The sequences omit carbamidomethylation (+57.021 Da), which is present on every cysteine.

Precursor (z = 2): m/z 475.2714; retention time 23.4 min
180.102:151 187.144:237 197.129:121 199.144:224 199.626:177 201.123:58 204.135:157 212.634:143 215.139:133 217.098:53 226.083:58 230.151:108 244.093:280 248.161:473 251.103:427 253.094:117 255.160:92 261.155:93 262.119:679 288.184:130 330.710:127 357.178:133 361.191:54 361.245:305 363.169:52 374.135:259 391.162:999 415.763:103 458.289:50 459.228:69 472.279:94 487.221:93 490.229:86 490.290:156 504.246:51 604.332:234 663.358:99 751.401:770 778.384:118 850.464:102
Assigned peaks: 199.144: b2 | 230.151: y2-H2O | 248.161: y2 | 357.178: int. NEI | 361.191: int. VFN | 361.245: y3 | 391.162: int. FNE | 472.279: y4-H2O | 490.229: int. VFNE | 490.290: y4 | 504.246: int. FNEI | 604.332: y5 | 751.401: y6 | 850.464: y7
Assignment: VVFNEITK - 0.99
Modified residues: none; Chemical formula: C44H72N10O13; Matched intensity: 48%; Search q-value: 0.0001

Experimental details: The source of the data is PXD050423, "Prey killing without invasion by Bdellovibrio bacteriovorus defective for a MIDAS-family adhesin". Proteomics of empty E. coli prey bdelloplasts left after predation by a Bdellovibrio bacteriovorus mutant lacking the MIDAS adhesin gene bd0875. The aim was to show that predator proteins secreted during failed invasion remain in the dead prey. A single enriched sample was analysed. The sample: organism: Escherichia coli prey with Bdellovibrio bacteriovorus predator; strain: B. bacteriovorus HD100 Δbd0875 on E. coli S17-1; material: empty bdelloplasts enriched by Percoll gradient; genotype: predator deletion of bd0875 (MIDAS adhesin). Digest: trypsin. Data were collected with HCD fragmentation on Q Exactive.